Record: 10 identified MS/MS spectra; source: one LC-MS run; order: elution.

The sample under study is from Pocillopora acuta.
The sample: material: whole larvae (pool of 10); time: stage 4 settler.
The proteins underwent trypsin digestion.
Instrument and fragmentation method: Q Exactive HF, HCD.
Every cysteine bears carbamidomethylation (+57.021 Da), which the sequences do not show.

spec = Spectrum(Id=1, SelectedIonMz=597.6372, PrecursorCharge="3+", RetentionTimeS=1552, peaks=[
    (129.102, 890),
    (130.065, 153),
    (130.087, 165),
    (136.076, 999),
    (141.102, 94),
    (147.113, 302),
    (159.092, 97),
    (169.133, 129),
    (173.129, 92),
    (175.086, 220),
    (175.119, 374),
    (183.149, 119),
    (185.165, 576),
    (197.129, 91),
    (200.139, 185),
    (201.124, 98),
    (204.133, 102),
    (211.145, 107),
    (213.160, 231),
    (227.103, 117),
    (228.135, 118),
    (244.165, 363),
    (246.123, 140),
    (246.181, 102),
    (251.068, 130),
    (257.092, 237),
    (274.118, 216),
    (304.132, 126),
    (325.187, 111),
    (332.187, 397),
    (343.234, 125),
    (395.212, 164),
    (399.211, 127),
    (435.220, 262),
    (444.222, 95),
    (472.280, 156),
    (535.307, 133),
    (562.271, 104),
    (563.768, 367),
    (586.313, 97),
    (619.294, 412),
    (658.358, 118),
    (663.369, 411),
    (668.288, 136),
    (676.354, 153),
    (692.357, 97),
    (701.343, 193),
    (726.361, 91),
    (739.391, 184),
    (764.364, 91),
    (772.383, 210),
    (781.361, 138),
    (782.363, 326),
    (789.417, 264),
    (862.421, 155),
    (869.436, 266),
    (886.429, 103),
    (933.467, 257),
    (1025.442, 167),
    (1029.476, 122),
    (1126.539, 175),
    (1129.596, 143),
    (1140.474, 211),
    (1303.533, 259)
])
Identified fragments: y1 +K (147.113) | y2 +V (246.181) | y3 +P (343.234) | y4 +E (472.280) | y6 +GG (586.313) | y7 +D (701.343) | y8 +A (772.383) | y9 +P (869.436) | y9 2+ (435.220) | b6 (658.358) | y1-H2O (129.102) | y1-NH3 (130.087) | b15-H2O 2+ (764.364) | immonium Y (136.076)
Top hit: GKVEMIYTPADGGEPVK, probability 99%
PTMs: none
Chemical formula: C79H127N19O26S
Bond coverage: 9 of 16
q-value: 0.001

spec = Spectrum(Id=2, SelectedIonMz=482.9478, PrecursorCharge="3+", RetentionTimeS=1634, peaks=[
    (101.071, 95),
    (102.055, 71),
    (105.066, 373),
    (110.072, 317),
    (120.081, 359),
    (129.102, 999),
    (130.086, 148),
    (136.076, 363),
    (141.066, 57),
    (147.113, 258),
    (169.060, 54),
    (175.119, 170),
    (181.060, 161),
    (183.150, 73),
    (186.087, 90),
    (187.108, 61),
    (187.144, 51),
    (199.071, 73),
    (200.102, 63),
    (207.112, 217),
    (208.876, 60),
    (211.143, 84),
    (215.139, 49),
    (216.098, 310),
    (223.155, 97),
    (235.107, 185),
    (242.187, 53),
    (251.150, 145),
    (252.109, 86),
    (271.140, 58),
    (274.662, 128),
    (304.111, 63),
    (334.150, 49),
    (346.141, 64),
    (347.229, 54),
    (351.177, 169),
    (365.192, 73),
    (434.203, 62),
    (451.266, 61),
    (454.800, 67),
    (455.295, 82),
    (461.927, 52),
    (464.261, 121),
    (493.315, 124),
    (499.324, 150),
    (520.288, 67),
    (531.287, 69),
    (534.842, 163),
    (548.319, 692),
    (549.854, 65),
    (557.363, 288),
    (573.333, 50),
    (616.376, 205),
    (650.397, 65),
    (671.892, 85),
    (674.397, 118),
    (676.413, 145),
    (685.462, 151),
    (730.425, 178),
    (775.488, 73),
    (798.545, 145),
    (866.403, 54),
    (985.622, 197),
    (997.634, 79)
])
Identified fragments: y1 +K (147.113) | y3 +SL (347.229) | y5 +PL (557.363) | y6 +K (685.462) | y7 +I (798.545) | y9 +AQ (997.634) | y9 2+ (499.324) | y10 2+ +A (534.842) | y11 2+ +Y (616.376) | b2 +SQ (216.098) | y1-H2O (129.102) | y1-NH3 (130.086) | y2-H2O (242.187) | y8-H2O 2+ (454.800) | y8-NH3 2+ (455.295) | y12-NH3 2+ (671.892) | b2-NH3 (199.071) | AAQ internal (271.140) | QYAA internal (434.203) | immonium Q (101.071) | immonium Y (136.076)
Top hit: SQYAAQIKPLSLK, probability 99%
PTMs: none
Chemical formula: C66H111N17O19
Bond coverage: 8 of 12
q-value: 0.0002
Likely co-fragmented peptide: VNHLPLVKPYLR (3+, m/z 483.63): y1 (175.119) | b3 (351.177) | y3 (451.266) | b4 (464.261) | y4 (548.319) | b6 (674.397) | y5 (676.413) | y8 (985.622)

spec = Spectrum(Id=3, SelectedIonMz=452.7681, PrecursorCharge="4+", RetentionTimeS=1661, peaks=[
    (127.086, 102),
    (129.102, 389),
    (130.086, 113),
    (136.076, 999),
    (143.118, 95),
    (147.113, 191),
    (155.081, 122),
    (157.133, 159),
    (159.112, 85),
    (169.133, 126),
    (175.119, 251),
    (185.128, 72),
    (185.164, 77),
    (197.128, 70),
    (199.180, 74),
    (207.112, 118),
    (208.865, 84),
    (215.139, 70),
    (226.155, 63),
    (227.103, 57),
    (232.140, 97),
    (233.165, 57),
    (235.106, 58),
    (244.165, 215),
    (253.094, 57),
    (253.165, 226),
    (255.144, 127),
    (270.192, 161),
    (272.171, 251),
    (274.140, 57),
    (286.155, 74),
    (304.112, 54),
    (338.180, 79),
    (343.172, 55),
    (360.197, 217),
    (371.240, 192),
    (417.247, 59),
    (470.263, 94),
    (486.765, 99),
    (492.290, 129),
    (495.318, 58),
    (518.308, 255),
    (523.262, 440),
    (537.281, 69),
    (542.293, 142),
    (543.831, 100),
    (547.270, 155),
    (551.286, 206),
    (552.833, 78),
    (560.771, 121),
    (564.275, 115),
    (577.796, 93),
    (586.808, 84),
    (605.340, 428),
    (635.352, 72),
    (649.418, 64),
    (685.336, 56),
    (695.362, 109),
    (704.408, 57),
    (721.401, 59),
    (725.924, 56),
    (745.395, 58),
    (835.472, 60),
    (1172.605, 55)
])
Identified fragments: y1 +R (175.119) | y2 +P (272.171) | y3 +V (371.240) | y4 +F (518.308) | y5 +S (605.340) | y6 +V (704.408) | b2 +LR (270.192) | b6 (649.418) | b11 2+ (552.833) | y2-NH3 (255.144) | b2-NH3 (253.165) | b2-NH3 2+ (127.086) | SVS internal (274.140)
Top hit: LRPGPKPGTISVSFVPR, probability 99%
PTMs: none
Chemical formula: C83H138N24O21
Bond coverage: 8 of 16
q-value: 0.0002

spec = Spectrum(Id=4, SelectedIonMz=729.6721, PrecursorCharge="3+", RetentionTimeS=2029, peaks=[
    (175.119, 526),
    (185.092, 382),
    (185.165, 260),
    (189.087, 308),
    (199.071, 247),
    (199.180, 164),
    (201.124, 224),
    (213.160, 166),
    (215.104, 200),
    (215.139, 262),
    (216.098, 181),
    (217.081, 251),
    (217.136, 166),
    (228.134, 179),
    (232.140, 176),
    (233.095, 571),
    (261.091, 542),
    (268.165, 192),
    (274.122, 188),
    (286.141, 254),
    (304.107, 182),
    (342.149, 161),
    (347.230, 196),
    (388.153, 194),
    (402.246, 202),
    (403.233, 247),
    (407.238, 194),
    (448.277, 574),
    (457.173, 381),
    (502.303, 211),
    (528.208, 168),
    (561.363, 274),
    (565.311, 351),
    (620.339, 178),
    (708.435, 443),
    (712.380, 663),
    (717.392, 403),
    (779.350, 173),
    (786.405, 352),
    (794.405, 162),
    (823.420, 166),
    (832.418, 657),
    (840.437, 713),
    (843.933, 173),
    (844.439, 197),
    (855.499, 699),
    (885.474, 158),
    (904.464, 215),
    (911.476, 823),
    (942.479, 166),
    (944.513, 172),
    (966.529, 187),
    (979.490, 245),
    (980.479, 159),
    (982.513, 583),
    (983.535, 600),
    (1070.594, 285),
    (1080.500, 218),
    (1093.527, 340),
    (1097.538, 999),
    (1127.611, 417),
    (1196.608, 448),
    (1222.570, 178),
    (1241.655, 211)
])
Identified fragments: y1 +R (175.119) | y3 +VE (403.233) | y4 +V (502.303) | y6 +SQ (717.392) | y7 +D (832.418) | y8 +F (979.490) | y9 +N (1093.527) | y10 +E (1222.570) | b3-H2O (268.165)
Top hit: ATLTASM[Oxidation]CLENFDSQVVER, probability 90%
PTMs: oxidation on M7
Chemical formula: C90H147N25O34S2
Bond coverage: 8 of 18
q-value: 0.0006
Likely co-fragmented peptide: DTNGSQFFITTVK (2+, m/z 729.37): b2 (217.081) | y3 (347.230) | y4 (448.277) | y5 (561.363) | y6 (708.435) | y7 (855.499) | y9 (1070.594) | y10 (1127.611) | y11 (1241.655)

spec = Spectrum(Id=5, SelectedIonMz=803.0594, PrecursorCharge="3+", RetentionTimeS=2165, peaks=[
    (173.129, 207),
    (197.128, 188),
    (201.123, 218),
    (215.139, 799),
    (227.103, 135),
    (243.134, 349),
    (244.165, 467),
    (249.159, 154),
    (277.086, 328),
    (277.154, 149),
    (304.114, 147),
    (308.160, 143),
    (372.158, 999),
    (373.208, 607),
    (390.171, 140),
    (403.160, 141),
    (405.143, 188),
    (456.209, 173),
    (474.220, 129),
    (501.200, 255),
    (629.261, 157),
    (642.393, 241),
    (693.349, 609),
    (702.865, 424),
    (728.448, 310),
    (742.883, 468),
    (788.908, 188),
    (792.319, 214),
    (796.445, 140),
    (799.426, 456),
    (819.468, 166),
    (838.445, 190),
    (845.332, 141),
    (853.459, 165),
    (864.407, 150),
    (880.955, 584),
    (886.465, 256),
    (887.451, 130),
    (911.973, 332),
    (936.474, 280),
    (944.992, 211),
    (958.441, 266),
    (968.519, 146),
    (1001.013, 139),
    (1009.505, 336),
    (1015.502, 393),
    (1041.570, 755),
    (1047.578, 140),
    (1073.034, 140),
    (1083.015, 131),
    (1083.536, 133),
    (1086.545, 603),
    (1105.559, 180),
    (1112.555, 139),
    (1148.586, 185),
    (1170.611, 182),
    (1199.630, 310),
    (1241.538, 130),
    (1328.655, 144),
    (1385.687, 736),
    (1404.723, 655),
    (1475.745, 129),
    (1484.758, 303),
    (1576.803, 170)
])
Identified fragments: y3 +PEK (373.208) | y5 +RI (642.393) | y7 +ED (886.465) | y8 +E (1015.502) | y9 +A (1086.545) | y10 +L (1199.630) | y11 +E (1328.655) | y12 +G (1385.687) | y12 2+ (693.349) | y13 +V (1484.758) | y13 2+ (742.883) | y14 2+ +L (799.426) | y15 2+ +Y (880.955) | y16 2+ +Q (944.992) | y17 2+ +E (1009.505) | y18 2+ +M[Oxidation] (1083.015) | b2 +EL (243.134) | b3 +M[Oxidation] (390.171) | y16-NH3 2+ (936.474) | b3-H2O (372.158) | b4-H2O (501.200) | b5-H2O (629.261) | b6-H2O (792.319) | a2 (215.139) | PE internal (227.103) | YL-CO internal (249.159) | M[Oxidation]E internal (277.086) | YL internal (277.154) | M[Oxidation]EQ internal (405.143)
Top hit: ELM[Oxidation]EQYLVGELAEEDRIPEK, probability 99%
PTMs: oxidation on M3
Chemical formula: C104H167N25O38S
Bond coverage: 14 of 19
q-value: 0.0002
Likely co-fragmented peptide: ISGDTIFVTAPHEPTDGIIGVNR (3+, m/z 803.75): b2 (201.123) | b5 (474.220) | y10 (1041.570) | y11 (1170.611) | y13 (1404.723) | y15 (1576.803)

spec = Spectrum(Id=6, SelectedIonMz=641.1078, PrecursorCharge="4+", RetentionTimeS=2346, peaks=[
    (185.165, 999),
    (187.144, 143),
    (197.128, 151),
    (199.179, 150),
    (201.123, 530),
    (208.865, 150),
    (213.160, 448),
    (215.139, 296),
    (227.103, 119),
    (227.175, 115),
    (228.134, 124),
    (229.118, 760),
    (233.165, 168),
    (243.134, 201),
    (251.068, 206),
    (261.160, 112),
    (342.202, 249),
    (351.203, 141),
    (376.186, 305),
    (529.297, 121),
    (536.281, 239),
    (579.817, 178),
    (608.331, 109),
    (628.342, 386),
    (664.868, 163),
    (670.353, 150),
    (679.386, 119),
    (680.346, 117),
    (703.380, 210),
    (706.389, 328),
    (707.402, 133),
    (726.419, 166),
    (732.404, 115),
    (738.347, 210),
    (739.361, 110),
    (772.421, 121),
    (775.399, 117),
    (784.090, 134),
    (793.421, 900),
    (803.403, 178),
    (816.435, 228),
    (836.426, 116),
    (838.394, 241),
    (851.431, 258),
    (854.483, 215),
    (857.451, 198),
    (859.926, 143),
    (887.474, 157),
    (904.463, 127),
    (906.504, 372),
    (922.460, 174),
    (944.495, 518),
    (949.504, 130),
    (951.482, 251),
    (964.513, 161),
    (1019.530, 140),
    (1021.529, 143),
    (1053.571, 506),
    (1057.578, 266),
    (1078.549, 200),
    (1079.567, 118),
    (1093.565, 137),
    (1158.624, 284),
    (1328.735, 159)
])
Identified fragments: y3 +GFK (351.203) | y7 (816.435) | y8 +A (887.474) | y9 +G (944.495) | y10 +L (1057.578) | y10 2+ (529.297) | y11 +T (1158.624) | y11 2+ (579.817) | y13 +GI (1328.735) | y13 2+ (664.868) | b2 +LV (213.160) | b3 +E (342.202) | a2 (185.165) | AVG internal (228.134)
Top hit: LVEIVGSHDLAVGITLGAHQSIGFK, probability 90%
PTMs: none
Chemical formula: C116H189N31O34
Bond coverage: 9 of 24
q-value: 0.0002

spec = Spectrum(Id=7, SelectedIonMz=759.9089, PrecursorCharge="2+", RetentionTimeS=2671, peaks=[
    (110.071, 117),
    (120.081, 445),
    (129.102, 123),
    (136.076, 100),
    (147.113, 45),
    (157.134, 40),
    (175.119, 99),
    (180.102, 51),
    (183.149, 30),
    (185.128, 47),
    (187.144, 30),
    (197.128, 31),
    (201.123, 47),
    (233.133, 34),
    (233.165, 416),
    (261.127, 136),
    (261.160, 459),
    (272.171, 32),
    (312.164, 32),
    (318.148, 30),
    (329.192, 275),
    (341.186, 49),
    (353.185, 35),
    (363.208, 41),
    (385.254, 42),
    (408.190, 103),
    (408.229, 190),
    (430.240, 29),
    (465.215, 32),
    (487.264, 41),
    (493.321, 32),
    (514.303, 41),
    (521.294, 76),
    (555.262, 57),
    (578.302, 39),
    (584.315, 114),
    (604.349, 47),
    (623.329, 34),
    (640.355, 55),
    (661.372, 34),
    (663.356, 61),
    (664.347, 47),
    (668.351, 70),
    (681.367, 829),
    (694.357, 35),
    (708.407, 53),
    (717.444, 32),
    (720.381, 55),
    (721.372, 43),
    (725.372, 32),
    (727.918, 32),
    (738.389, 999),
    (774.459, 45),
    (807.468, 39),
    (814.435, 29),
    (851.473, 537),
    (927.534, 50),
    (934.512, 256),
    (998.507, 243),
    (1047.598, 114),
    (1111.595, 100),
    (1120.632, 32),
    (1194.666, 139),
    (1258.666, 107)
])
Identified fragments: y1 +R (175.119) | y3 +PG (329.192) | y4 +T (430.240) | y5 +G (487.264) | y6 +P (584.315) | y7 +P (681.367) | y7 2+ (341.186) | y8 +G (738.389) | y9 +L (851.473) | y10 +M[Oxidation] (998.507) | y11 +L (1111.595) | y12 +F (1258.666) | b2 +FI (261.160) | b3 +F (408.229) | b5 +LM[Oxidation] (668.351) | y3-NH3 (312.164) | y7-H2O (663.356) | y7-NH3 (664.347) | y8-H2O (720.381) | y10-CH4SO (934.512) | y11-CH4SO (1047.598) | y12-CH4SO (1194.666) | b5-CH4SO (604.349) | b7-CH4SO (774.459) | a2 (233.165) | a5 (640.355) | LM[Oxidation]-CO internal (233.133) | LM[Oxidation] internal (261.127) | M[Oxidation]LG internal (318.148) | immonium F (120.081)
Top hit: FIFLM[Oxidation]LGPPGTPGR, probability 99%
PTMs: oxidation on M5
Chemical formula: C72H111N17O17S
Bond coverage: 11 of 13
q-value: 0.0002

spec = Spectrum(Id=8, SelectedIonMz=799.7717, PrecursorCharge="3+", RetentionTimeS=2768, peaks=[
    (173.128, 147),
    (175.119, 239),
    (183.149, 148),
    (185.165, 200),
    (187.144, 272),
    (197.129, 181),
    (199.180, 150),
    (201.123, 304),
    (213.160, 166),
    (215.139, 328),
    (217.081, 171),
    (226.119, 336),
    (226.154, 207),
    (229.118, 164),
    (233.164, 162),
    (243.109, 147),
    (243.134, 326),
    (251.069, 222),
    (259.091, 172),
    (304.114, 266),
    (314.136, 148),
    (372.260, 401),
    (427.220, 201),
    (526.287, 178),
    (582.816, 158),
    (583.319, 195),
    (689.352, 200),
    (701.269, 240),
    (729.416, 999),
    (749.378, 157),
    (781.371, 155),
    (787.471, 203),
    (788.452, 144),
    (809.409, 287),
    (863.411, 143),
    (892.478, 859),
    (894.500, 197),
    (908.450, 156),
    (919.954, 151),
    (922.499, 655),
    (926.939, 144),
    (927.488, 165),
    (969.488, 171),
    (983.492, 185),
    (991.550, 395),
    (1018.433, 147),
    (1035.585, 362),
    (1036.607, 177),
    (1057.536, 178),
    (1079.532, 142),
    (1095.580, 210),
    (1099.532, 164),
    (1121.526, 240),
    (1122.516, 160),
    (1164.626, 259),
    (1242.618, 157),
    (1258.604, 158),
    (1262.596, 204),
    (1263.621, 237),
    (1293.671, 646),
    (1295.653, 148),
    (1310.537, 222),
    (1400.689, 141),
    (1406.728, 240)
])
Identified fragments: y7 (729.416) | y8 +Y (892.478) | y9 +V (991.550) | b2 +TL (215.139) | b8 (809.409) | b9 +I (922.499) | b10 +L (1035.585) | b11 +E (1164.626) | b11 2+ (582.816) | b12 +E (1293.671) | b2-H2O (197.129) | a2 (187.144) | a9 (894.500) | PSE internal (314.136) | PSEI internal (427.220) | PSEIV internal (526.287) | b11 2+ M+1 (583.319)
Top hit: TLTAVHDAILEELVYPSEIVGK, probability 90%
PTMs: none
Chemical formula: C109H177N25O35
Bond coverage: 9 of 21
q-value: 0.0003

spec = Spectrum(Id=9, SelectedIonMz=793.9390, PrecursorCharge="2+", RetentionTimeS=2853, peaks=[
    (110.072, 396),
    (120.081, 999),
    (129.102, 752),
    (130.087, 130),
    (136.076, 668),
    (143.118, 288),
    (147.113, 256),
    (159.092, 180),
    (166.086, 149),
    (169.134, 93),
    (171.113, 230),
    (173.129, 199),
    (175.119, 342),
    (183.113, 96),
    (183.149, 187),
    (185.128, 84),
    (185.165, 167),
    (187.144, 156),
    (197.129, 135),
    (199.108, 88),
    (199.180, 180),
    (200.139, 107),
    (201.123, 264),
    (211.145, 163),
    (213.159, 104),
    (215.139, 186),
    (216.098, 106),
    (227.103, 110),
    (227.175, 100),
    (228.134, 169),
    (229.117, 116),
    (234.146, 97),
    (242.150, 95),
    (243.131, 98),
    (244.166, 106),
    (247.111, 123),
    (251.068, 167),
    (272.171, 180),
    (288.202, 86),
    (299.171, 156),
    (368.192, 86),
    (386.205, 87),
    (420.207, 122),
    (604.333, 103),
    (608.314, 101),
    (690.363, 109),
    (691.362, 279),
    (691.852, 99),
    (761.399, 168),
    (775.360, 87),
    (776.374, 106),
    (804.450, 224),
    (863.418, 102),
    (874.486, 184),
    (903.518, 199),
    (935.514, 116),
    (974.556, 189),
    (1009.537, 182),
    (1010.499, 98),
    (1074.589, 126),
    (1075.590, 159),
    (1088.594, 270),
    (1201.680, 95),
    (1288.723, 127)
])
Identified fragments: y1 +K (147.113) | y2 +S (234.146) | y4 +AD (420.207) | y6 +AL (604.333) | y7 +S (691.362) | y8 +L (804.450) | y9 +V (903.518) | y10 +A (974.556) | y11 +N (1088.594) | y12 +L (1201.680) | y13 +S (1288.723) | b2 +GI (171.113) | b3 +Q (299.171) | b4 +S (386.205) | y1-H2O (129.102) | y1-NH3 (130.087) | b4-H2O (368.192) | a2 (143.118)
Top hit: GIQSLNAVLSALADSK, probability 99%
PTMs: none
Chemical formula: C68H119N19O24
Bond coverage: 12 of 15
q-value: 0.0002

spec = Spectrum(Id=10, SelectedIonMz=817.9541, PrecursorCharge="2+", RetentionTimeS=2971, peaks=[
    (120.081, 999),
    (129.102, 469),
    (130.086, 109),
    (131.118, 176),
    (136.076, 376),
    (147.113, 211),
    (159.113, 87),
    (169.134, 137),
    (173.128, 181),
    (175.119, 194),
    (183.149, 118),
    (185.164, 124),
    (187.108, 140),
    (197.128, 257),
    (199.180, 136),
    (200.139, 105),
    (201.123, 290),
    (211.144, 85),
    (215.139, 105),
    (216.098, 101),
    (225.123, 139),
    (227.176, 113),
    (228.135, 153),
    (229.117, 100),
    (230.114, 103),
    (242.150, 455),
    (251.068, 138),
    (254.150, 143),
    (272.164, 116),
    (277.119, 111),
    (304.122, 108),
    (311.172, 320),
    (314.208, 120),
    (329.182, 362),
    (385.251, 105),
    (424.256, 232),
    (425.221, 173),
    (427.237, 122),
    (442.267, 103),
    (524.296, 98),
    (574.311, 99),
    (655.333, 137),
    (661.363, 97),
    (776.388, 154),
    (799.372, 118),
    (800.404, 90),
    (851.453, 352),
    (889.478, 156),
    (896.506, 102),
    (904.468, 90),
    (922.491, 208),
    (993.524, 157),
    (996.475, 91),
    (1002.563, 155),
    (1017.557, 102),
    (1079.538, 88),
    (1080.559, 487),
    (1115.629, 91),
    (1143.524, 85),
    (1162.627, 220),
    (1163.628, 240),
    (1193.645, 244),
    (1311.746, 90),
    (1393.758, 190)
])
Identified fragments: y1 +K (147.113) | y3 +FM (425.221) | y4 +V (524.296) | y5 +M (655.333) | y7 +PV (851.453) | y8 +A (922.491) | y9 +A (993.524) | y10 +S (1080.559) | y11 +I (1193.645) | y13 +SL (1393.758) | b2 +LQ (242.150) | b3 +S (329.182) | b4 +L (442.267) | y1-H2O (129.102) | y1-NH3 (130.086) | b2-NH3 (225.123) | b3-H2O (311.172) | b4-H2O (424.256) | PV-CO internal (169.134) | SL-CO internal (173.128) | PV internal (197.128) | LI-CO internal (199.180) | SL internal (201.123) | QS internal (216.098) | LI internal (227.176) | SAA internal (230.114) | SLI internal (314.208) | PVMV internal (427.237) | immonium F (120.081)
Top hit: LQSLISAAPVMVFMK, probability 99%
PTMs: none
Chemical formula: C75H127N17O19S2
Bond coverage: 11 of 14
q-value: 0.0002